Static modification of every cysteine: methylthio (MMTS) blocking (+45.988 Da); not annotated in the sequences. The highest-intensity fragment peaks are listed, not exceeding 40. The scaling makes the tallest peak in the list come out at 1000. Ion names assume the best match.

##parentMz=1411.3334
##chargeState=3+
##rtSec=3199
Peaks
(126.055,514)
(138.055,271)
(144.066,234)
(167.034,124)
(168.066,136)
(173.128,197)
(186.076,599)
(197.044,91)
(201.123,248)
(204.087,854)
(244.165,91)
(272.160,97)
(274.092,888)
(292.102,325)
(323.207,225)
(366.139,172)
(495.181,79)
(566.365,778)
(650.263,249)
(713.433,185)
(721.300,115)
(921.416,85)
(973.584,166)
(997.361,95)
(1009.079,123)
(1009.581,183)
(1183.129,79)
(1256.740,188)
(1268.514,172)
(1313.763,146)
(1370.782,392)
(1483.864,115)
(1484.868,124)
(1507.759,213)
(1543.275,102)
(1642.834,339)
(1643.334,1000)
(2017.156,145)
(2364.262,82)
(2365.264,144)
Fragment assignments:
Y0²⁺ 13C	1643.33
oxonium NeuAc-H2O	274.09
oxonium HexNAc	204.09
y5	566.37
oxonium HexNAc-H2O	186.08
y13	1370.78
Y0²⁺	1642.83
oxonium NeuAc	292.10
oxonium HexNAc fragment	138.06
internal-PSTCSK	650.26
b2	201.12
oxonium HexNAc fragment	144.07
internal-PPK	323.21
a2	173.13
y11	1256.74
y6	713.43
y19²⁺ 13C	1009.58
oxonium HexHexNAc	366.14
b12	1268.51
y8	973.58
y12	1313.76
y19	2017.16
y22 13C	2365.26
oxonium HexNAc-2H2O	168.07
y14 13C	1484.87
y19²⁺	1009.08
y14	1483.86
b3	272.16
y2	244.17
b9	921.42
y22	2364.26
Interpretation: TVAPSTCSKPTCPPPELLGGPSVFIFPPKPK, carrying O-linked sugar of composition HexNAc1Hex1NeuAc2 (+947.323 Da) at an undetermined site (0.90)
Measured neutral mass: 4230.978 Da

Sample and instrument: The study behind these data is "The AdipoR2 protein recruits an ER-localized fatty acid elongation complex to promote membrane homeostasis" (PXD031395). Species in the dataset: Caenorhabditis elegans and Homo sapiens. The sample: strain: HEK293; material: cells; extract: anti-HA immunoprecipitate; method: Q Exactive HF, HCD. The protease used was trypsin. Fragment ions were generated by HCD.